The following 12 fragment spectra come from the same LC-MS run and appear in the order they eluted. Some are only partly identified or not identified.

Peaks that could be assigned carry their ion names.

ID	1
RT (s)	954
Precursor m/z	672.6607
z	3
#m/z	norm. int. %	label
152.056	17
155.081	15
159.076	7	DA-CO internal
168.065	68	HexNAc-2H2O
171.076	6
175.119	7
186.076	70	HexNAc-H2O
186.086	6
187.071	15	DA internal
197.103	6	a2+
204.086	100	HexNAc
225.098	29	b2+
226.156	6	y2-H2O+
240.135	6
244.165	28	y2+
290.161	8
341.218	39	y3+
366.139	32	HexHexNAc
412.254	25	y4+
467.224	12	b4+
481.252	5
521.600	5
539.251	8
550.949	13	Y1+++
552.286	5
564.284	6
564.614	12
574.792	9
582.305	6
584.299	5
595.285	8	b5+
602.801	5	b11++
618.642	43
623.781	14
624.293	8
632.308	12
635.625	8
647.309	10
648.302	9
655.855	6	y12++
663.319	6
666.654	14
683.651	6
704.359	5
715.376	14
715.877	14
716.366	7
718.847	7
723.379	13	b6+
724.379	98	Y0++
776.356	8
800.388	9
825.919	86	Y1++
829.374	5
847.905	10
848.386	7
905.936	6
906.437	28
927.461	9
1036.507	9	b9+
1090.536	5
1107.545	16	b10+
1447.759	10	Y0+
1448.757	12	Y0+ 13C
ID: HSLEQKPTDAPPK with O-linked sugar of composition HexNAc2Hex1 (+568.212 Da); the site is not settled [very likely, 90%]

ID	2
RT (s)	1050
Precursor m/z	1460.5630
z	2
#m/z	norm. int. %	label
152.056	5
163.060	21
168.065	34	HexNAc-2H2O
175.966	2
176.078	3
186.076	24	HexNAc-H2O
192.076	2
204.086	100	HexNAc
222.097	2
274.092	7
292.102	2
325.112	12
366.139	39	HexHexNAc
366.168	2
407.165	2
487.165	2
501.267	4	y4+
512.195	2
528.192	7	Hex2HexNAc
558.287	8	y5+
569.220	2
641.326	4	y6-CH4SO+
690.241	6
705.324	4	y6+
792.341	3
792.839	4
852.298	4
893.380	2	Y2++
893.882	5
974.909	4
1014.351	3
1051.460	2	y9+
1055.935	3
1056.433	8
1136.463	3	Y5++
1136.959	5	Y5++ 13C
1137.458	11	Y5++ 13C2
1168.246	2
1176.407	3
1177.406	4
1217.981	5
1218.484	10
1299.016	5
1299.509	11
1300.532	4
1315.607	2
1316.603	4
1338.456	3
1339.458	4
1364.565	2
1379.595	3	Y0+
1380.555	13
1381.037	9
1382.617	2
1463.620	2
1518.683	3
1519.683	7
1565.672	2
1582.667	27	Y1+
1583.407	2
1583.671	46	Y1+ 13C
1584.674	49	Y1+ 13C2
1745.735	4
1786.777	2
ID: DVNC[Carbamidomethyl]SVM[Oxidation]GPQEK carrying about 1541 Da of N-glycan of unsettled composition [very likely, 90%]

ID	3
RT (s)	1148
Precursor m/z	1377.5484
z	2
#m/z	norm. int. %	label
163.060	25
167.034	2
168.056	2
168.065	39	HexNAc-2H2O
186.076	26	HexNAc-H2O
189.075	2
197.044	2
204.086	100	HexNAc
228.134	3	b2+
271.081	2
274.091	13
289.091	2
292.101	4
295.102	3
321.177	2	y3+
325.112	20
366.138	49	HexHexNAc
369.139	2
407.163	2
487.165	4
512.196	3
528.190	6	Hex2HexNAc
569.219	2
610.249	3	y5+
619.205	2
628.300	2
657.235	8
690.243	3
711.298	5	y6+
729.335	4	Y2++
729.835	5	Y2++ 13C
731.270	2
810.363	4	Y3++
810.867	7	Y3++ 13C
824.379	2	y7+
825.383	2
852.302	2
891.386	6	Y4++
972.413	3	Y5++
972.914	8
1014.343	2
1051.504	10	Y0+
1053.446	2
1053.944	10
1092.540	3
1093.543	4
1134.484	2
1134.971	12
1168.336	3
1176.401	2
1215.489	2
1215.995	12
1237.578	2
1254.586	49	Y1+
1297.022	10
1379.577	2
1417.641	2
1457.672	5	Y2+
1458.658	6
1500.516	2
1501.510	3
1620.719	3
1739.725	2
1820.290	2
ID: LNITC[Carbamidomethyl]ESSK, glycosylated (about 1703 Da of glycan, composition uncertain) [very likely, 90%]

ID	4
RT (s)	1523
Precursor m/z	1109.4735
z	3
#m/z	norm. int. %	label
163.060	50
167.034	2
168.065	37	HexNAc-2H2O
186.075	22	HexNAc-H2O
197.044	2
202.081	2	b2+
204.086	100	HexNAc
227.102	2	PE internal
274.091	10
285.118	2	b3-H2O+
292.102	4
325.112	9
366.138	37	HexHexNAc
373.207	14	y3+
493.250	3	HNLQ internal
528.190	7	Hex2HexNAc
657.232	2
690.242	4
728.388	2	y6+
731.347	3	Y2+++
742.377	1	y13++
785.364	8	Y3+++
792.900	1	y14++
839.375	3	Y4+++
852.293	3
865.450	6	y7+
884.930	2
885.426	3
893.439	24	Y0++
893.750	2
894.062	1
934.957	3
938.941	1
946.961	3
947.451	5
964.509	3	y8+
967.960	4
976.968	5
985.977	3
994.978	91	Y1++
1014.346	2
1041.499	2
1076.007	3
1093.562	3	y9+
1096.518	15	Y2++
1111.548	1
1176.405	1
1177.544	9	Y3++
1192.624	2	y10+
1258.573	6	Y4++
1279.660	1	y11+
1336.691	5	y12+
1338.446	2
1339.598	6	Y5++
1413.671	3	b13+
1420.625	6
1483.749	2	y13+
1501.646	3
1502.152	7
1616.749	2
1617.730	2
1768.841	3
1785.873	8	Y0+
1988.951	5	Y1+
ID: NSTFGSVEVHNLQPEK with an N-glycan of about 1541 Da, composition not settled [very likely, 90%]

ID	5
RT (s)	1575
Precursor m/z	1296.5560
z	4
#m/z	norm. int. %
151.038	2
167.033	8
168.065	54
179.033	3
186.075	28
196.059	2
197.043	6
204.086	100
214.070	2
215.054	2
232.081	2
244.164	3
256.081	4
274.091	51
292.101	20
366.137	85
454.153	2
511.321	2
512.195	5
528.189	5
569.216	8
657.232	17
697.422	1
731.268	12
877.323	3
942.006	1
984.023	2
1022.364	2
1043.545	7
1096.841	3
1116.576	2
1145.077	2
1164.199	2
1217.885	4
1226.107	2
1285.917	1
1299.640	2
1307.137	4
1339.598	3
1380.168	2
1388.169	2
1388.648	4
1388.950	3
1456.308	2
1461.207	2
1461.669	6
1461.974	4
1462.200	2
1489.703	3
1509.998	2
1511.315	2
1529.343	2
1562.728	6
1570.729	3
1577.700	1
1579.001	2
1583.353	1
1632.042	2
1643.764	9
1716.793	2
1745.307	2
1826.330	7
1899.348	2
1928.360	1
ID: none found

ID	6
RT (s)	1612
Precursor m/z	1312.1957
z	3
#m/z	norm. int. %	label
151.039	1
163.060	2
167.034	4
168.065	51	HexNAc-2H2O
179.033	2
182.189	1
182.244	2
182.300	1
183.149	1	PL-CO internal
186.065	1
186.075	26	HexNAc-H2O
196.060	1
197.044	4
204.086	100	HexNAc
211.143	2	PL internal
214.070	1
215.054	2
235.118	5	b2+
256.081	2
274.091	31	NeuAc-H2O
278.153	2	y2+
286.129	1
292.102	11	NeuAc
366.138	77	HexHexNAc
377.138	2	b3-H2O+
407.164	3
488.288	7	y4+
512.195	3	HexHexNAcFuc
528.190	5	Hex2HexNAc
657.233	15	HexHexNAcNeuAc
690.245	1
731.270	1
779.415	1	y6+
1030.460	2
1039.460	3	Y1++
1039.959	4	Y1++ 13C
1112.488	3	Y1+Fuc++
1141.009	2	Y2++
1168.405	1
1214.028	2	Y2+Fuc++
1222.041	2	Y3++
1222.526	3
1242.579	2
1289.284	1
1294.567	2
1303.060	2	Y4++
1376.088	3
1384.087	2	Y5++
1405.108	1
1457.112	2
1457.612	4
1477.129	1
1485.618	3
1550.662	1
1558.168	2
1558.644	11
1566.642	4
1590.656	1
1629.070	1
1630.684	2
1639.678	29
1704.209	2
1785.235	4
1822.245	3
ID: HPC[Carbamidomethyl]N[Glycan:HexNAc4Hex5Fuc1NeuAc1]ITEEDYQPLMK [very likely, 90%]

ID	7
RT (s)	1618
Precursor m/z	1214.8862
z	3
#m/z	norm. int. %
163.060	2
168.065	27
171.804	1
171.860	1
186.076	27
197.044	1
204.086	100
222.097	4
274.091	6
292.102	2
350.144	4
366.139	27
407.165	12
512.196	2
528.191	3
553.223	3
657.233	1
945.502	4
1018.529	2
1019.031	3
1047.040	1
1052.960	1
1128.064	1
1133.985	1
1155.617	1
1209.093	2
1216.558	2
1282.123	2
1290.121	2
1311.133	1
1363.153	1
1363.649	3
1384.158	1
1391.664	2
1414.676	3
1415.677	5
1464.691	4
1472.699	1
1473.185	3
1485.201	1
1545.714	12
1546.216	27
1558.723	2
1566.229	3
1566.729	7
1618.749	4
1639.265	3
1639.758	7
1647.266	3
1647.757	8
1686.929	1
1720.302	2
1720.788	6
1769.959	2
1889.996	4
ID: no confident match

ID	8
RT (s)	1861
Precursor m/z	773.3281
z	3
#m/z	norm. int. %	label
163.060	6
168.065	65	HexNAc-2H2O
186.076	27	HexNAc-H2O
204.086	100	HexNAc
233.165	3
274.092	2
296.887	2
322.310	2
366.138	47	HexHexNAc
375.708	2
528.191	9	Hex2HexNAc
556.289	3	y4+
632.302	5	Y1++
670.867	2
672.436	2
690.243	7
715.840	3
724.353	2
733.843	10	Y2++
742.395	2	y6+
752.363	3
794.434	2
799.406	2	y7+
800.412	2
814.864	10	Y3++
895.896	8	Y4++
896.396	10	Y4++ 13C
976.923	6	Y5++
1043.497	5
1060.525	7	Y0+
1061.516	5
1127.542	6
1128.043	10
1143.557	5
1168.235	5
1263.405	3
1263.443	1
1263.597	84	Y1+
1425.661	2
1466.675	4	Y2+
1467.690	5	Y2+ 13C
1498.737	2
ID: FN[Glycan:HexNAc3Hex4]GSVSFFR [very likely, 90%]

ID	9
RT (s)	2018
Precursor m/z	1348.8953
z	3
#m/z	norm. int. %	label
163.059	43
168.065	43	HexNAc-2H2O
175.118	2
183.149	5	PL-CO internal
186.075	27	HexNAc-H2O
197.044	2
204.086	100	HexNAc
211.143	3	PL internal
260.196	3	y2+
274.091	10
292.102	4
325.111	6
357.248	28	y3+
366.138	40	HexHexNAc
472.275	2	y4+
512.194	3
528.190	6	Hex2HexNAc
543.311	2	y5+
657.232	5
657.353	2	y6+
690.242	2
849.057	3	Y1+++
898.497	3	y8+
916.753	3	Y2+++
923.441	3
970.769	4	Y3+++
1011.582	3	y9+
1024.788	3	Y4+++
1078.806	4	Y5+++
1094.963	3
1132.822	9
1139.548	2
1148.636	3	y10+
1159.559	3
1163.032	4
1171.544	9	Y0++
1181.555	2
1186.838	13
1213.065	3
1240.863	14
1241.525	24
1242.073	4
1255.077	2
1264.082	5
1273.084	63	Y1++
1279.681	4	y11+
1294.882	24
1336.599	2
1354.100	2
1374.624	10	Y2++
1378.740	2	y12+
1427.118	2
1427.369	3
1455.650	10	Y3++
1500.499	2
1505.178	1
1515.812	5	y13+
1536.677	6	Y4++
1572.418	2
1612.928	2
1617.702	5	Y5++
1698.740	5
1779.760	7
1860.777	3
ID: YGNM[Oxidation]TEDHVMHLLQNADPLK carrying about 1703 Da of N-glycan of unsettled composition [very likely, 90%]

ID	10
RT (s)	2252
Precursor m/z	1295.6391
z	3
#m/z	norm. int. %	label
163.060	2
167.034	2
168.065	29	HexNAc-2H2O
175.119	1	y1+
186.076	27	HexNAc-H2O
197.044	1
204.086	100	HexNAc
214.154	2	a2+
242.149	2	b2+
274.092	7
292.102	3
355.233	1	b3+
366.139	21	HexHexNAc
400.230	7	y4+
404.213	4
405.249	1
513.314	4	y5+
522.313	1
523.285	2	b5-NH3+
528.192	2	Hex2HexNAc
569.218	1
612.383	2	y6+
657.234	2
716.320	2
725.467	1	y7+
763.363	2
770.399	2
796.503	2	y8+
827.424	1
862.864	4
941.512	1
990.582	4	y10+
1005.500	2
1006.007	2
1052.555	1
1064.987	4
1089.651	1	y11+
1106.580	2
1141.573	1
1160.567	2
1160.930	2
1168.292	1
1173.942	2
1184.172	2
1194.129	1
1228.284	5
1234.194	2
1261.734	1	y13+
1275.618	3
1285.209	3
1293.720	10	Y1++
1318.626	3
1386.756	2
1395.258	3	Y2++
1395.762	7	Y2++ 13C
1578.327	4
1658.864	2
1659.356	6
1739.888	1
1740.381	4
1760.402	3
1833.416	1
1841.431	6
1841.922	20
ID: QLINALQINNTAVGHALVLPAGR, glycosylated (about 1502 Da of glycan, composition uncertain) [very likely, 90%]

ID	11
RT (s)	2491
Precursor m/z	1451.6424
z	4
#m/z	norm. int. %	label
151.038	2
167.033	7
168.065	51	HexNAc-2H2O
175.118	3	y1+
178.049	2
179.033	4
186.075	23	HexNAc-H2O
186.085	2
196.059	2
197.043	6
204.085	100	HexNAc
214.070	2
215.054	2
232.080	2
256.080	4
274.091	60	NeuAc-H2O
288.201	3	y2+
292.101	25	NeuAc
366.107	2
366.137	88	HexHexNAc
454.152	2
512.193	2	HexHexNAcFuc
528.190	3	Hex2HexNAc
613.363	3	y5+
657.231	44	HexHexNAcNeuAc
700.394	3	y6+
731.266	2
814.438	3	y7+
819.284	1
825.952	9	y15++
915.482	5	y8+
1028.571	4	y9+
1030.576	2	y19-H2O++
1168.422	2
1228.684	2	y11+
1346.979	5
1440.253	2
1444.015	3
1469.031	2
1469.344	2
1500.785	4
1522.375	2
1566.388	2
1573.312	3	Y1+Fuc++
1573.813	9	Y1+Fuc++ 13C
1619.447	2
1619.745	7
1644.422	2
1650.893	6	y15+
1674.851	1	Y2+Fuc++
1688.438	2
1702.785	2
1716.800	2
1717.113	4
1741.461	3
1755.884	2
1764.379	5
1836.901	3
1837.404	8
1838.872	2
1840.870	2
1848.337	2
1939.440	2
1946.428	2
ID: RSN[Glycan:HexNAc5Hex6Fuc1NeuAc3]YTPITNVPPEVTVLTNSPVELR [very likely, 90%]

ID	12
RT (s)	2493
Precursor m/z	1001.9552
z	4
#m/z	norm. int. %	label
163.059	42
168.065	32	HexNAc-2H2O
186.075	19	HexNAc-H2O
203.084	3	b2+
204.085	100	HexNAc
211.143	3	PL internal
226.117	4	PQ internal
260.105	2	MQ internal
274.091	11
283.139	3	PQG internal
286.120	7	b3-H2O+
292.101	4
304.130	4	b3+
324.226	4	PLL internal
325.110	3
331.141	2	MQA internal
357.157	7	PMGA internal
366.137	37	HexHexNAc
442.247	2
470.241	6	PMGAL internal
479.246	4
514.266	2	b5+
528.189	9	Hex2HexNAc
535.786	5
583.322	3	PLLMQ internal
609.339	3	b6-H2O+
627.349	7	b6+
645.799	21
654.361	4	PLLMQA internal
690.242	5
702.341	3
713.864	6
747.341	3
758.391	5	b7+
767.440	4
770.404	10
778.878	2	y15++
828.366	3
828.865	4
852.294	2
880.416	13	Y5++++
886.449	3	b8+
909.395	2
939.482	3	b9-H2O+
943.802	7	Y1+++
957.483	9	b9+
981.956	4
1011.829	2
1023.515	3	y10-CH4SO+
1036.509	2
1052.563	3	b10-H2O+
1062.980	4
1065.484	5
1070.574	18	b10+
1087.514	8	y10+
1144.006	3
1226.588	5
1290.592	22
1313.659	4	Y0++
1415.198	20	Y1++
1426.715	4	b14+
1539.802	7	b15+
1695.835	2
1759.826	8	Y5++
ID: MATPLLMQALPMGALPQGPM[Oxidation]QNATK plus an N-glycan near 1378 Da; its composition is open [very likely, 90%]

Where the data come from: The digest was prepared with trypsin. MS/MS fragmentation: HCD.